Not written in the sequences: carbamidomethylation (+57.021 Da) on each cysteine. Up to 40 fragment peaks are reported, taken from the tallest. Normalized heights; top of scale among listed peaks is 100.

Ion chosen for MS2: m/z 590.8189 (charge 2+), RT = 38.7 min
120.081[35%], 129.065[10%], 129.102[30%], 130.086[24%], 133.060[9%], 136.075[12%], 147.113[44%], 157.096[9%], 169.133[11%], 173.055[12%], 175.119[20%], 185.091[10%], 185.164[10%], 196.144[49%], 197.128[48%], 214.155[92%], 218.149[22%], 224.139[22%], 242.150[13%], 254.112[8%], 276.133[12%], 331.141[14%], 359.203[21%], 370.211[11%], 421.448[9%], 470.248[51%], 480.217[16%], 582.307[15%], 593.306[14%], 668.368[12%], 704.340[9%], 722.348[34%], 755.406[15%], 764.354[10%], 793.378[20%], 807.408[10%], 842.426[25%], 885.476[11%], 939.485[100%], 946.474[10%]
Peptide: QLPSSHALEAK
Confidence: 99%
Next best: none close
Modifications: none; Calculated monoisotopic mass: 1179.6248 Da; Precursor error: -1.3 ppm; Organism: Homo sapiens; Stretches of unproven order: Q1-L2, H6-E9
What each peak is: 939.485 = y9, 214.155 = a2, 470.248 = y9++, 147.113 = y1, 129.102 = y1-H2O, 842.426 = y8, 130.086 = y1-NH3, 224.139 = b2-H2O, 218.149 = y2, 480.217 = PSSHA internal, 582.307 = parent-NH3++, 755.406 = y7, 593.306 = PSSHAL internal, 242.150 = b2, 668.368 = y6, 185.091 = PS internal, 157.096 = PS-CO internal, 704.340 = b7-NH3

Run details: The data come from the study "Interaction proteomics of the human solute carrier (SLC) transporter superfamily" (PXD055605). The sample under study is from Homo sapiens. Doxycycline-induced (1 µg/mL, 24 h) tagged SLC in HEK 293 cells; NP-40 lysis, StrepTactin pulldown, SDS elution, SP3 trypsin/Lys-C digestion, C18 stage-tip; label-free nano-LC-MS/MS on Q Exactive with 50 cm C18 column. Conditions of this sample: strain: HEK 293 Jump In T-REx; material: cells; genotype: overexpression of strep-HA-tagged SLC15A3; treatment: doxycycline induction; dose: 1 µg/mL doxycycline; time: 24 h induction; medium: high-glucose DMEM with 10% FBS; extract: StrepTactin affinity purification. Digestion was done with trypsin. Instrument: Q Exactive (fragmentation by HCD).